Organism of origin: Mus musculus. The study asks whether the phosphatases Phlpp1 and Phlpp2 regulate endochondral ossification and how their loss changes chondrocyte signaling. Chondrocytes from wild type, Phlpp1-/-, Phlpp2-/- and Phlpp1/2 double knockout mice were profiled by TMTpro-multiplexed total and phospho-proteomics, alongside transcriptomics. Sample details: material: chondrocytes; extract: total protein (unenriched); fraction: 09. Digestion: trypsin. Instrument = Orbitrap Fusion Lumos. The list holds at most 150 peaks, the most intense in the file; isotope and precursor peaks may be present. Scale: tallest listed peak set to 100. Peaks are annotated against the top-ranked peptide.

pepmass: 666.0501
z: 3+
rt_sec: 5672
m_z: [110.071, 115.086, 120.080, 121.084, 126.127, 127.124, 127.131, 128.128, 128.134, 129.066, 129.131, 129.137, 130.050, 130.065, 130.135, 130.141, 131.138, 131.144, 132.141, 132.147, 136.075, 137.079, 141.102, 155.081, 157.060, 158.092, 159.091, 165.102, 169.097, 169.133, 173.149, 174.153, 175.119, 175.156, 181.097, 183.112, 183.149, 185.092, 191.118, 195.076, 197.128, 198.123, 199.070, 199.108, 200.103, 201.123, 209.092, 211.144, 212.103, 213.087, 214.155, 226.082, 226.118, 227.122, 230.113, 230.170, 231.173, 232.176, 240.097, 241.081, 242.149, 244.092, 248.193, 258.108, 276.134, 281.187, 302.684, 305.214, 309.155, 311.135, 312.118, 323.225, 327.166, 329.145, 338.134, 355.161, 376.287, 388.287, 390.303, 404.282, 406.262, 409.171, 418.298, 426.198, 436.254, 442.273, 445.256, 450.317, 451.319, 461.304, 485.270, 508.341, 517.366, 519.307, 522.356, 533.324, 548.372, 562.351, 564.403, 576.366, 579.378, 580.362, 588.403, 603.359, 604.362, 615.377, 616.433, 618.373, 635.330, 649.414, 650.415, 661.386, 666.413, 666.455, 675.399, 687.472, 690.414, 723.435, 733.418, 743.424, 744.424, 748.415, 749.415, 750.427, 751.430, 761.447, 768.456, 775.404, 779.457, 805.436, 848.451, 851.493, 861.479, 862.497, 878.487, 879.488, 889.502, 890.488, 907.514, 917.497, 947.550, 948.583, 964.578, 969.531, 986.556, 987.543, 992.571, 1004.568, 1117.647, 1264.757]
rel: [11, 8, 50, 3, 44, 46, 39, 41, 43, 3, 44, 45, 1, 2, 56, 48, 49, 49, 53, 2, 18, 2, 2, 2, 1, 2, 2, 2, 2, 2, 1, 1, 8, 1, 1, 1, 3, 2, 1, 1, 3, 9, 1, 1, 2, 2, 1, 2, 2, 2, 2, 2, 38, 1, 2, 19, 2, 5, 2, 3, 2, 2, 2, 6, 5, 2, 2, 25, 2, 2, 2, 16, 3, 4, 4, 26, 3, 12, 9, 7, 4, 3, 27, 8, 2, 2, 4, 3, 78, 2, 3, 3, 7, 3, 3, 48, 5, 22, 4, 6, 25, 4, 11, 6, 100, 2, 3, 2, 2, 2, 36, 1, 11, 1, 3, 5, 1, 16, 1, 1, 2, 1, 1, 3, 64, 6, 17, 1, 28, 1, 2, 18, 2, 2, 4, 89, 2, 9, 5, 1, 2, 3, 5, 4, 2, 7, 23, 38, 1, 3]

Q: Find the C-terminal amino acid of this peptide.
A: Lysine, i.e. K.

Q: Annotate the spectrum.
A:
451.319	y1
579.378	y2
650.415	y3
779.457	y4
907.514	y5
1004.568	y6
1117.647	y7
418.298	b1
533.324	b2
604.362	b3
751.430	b4
879.488	b5
992.571	b6
562.351	y2-NH3
761.447	y4-H2O
889.502	y5-H2O
890.488	y5-NH3
445.256	y5-H2O²⁺
986.556	y6-H2O
987.543	y6-NH3
733.418	b4-H2O
861.479	b5-H2O
390.303	a1
576.366	a3
723.435	a4
851.493	a5
964.578	a6
183.149	int. LP-CO
198.123	int. PQ-CO
200.103	int. AQ
211.144	int. LP
214.155	int. QL-CO
226.118	int. PQ
230.113	int. QE-CO
240.097	int. QE-H2O
242.149	int. QL
258.108	int. QE
276.134	int. FQ
311.135	int. QEA-H2O
329.145	int. QEA
355.161	int. PQE
426.198	int. PQEA
120.080	Imm-F
305.214	tag ion
126.127	tag reporter
127.124	tag reporter
127.131	tag reporter
128.128	tag reporter
128.134	tag reporter
129.131	tag reporter
129.137	tag reporter
130.135	tag reporter
130.141	tag reporter
131.138	tag reporter
131.144	tag reporter
132.141	tag reporter
132.147	tag reporter
121.084	Imm-F M+1
227.122	int. PQ M+1

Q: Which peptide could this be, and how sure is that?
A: (+304.21)-IDAFQLPQEAQK(+304.21)
ID confidence: 0.99

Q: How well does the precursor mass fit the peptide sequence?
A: The calculated value is m/z 666.0502, and the resulting error is -0.1 ppm.

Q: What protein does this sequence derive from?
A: Utrophin (Utrn, E9Q6R7), residues 1368 to 1379.